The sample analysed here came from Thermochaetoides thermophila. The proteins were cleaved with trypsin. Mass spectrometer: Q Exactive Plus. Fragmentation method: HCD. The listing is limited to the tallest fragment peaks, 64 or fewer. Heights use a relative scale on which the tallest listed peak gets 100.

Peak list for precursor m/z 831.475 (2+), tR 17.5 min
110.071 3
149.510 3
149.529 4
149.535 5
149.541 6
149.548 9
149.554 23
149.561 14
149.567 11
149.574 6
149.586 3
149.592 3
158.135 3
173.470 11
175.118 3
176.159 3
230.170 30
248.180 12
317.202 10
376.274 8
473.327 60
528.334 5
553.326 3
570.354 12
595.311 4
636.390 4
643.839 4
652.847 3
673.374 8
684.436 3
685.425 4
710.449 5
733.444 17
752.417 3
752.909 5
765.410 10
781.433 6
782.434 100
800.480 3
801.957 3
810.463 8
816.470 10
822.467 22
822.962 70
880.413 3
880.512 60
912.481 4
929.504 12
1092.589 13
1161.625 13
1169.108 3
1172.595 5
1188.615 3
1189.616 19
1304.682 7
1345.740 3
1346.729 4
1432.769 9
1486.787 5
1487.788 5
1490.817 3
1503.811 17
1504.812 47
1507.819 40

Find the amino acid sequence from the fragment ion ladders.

Precursor (2+) at m/z 831.475: neutral mass 1660.935 Da.

y ions: C-terminus first, starting mass water plus a proton (19.018):
y1 376.274: +357.256 = K(+229.16)
y2 473.327: +97.053 = P
y3 636.390: +163.063 = Y
y4 733.444: +97.054 = P
y5 880.512: +147.068 = F
y7 1092.589: +212.077 = possibly D + P (order not shown)
y9 1345.740: +253.151 = possibly P + R (order not shown)
Difference between MH+ and the last y ion: 316.20 = S with the terminal +229.16

With a proton (1.007) as the starting point, the b ladder from the N-terminus reads:
b1 317.202: +316.195 = S with the terminal +229.16
b3 570.354: +253.152 = possibly P + R (order not shown)
b5 782.434: +212.080 = possibly D + P (order not shown)
b6 929.504: +147.070 = F
b8 1189.616: +260.112 = possibly L/I + M(+15.99), or P + Y (order not shown)
Final b -> MH+ less water: 454.32 = possibly K(+229.16) + P (order not shown)

These singly charged ions give only part of the sequence: [+229.1629]-S[gap 253.152][gap 212.080]FPYPK[+229.1629].

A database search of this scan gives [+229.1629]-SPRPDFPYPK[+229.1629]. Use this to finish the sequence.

253.152 Da is PR, whose residues add up to 253.154.
212.080 Da is PD, whose residues add up to 212.080.
The whole peptide comes to 1660.934 Da, against 1660.935 measured.

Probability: 99%
Identified fragments:
230.170  tag ion
317.202  b1
376.274  y1
473.327  y2
553.326  b3-NH3
570.354  b3
595.311  b8++
636.390  y3
643.839  b9++
673.374  y9++
733.444  y4
765.410  b5-NH3
782.434  b5
822.467  p-H2O++
822.962  p-NH3++
880.512  y5
912.481  b6-NH3
929.504  b6
1092.589  y7
1161.625  a8
1172.595  b8-NH3
1189.616  b8
1345.740  y9